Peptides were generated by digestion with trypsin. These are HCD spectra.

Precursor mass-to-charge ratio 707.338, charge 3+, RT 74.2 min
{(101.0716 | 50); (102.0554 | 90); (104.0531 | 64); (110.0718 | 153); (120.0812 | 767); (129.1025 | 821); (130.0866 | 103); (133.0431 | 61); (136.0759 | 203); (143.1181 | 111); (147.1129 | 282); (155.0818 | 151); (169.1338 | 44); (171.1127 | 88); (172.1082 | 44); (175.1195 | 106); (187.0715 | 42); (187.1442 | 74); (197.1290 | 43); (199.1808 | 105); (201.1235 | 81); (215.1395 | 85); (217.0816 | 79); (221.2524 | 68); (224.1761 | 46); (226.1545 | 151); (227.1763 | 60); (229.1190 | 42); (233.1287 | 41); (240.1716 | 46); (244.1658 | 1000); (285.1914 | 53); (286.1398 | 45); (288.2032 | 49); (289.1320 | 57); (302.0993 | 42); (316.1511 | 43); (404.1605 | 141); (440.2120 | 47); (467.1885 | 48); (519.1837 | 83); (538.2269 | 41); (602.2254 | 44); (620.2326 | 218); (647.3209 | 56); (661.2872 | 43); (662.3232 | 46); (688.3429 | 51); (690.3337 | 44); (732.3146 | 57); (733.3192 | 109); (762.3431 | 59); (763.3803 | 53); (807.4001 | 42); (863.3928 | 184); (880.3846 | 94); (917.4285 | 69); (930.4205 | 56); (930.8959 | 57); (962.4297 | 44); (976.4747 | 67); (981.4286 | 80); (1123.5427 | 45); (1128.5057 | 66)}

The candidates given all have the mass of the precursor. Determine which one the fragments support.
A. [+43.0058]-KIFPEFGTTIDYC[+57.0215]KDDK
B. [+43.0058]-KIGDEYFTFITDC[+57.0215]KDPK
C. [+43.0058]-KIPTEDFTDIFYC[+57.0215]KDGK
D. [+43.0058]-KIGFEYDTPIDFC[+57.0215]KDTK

The peptide is [+43.0058]-KIGDEYFTFITDC[+57.0215]KDPK (B). b and y ions matched in the spectrum: 3 for A, 9 for B, 4 for C and 4 for D.

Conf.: high, 99%
Ion assignments:
y1 147.1129
y2 244.1658
y5 647.3209
y6 762.3431
y7 863.3928
y8 976.4747
y9 1123.5427
b1 172.1082
b2 285.1914
y1-H2O 129.1025
y1-NH3 130.0866
y2-H2O 226.1545
b4-NH3 440.2120
b6-NH3 732.3146
b15-NH3++ 930.4205
int(IG-CO) 143.1181
int(IG) 171.1127
int(IT-CO) 187.1442
int(IT-H2O) 197.1290
int(IT) 215.1395
int(TD) 217.0816
int(IGD) 286.1398
int(C[+57.0215]K) 289.1320
int(GDE) 302.0993
int(DC[+57.0215]K) 404.1605
int(DC[+57.0215]KD) 519.1837
imm E 102.0554
imm F 120.0812
imm C(cam) 133.0431
imm Y 136.0759